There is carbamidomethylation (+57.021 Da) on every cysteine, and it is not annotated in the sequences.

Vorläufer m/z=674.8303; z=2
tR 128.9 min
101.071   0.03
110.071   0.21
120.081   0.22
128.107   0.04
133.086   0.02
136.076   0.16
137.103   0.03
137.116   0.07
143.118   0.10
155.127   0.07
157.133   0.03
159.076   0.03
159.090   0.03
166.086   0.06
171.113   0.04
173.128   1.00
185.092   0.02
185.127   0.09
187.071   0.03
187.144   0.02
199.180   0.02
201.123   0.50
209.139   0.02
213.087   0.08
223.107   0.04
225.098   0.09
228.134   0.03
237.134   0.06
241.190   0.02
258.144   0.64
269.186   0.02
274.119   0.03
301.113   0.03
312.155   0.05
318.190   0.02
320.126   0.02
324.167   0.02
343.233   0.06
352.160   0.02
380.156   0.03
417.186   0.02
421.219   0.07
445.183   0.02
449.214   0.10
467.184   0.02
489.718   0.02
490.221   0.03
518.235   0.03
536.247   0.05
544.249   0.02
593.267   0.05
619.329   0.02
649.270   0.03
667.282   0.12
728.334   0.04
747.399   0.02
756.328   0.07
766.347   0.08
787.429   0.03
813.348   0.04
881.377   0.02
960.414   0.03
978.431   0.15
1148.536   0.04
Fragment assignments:
- 110.07: immonium H
- 120.08: immonium F
- 136.08: immonium Y
- 143.12: int. IG-CO
- 166.09: y1
- 171.11: int. IG
- 173.13: a2
- 185.09: int. PD-CO
- 201.12: b2
- 209.14: int. VH-CO
- 213.09: int. PD
- 223.11: y2
- 225.10: int. HS
- 237.13: int. VH
- 258.14: b3
- 312.16: int. PDV
- 324.17: int. VHS
- 352.16: int. DVH
- 445.18: int. HSGY
- 449.21: int. PDVH
- 489.72: y9^2+
- 536.25: int. PDVHS
- 593.27: int. PDVHSG
- 649.27: y6-H2O
- 667.28: y6
- 766.35: y7
- 881.38: y8
- 960.41: y9-H2O
- 978.43: y9
- 1148.54: y11
Best hit: SIGLPDVHSGYGF (prob. 0.99)
Calculated monoisotopic mass: 1347.6459 Da | Explained intensity: 77% | Bonds covered: 8 of 12 | Protein match: RNA-splicing ligase RtcB homolog (RTCB, Q9Y3I0) | Position in protein: 82-94 | Precursor neutral mass: 1347.646 Da | Order taken from the database: S1-I2, H8-Y11

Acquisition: Organism: Homo sapiens. Ion dissociation was performed by HCD.